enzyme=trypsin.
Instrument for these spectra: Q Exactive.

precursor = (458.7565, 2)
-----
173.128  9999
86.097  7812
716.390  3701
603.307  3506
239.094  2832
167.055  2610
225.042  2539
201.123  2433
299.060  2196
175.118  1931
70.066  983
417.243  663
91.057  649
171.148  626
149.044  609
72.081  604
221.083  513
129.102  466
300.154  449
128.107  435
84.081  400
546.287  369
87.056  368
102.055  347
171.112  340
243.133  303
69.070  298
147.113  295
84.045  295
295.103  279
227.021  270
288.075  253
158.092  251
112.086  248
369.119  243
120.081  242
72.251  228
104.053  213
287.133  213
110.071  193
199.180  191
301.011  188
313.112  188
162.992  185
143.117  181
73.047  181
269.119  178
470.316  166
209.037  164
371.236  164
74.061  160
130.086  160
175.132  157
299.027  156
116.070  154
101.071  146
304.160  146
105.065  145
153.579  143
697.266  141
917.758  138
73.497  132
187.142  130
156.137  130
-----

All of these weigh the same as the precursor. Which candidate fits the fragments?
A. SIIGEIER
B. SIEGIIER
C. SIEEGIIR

Answer: A
Matches among the b and y ions: 7 for A, 5 for B and 3 for C.

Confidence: firm, 99%
Fragment annotation: 84.045 = immonium E-18, 86.097 = immonium L/I, 102.055 = immonium E, 112.086 = immonium R-17, 143.117 = internal-IG-28, 158.092 = y1-17, 171.112 = internal-IG, 173.128 = a2, 175.118 = y1, 201.123 = b2, 243.133 = internal-EI, 287.133 = y2-17, 300.154 = internal-IGE, 304.160 = y2, 417.243 = y3, 546.287 = y4, 603.307 = y5, 716.390 = y6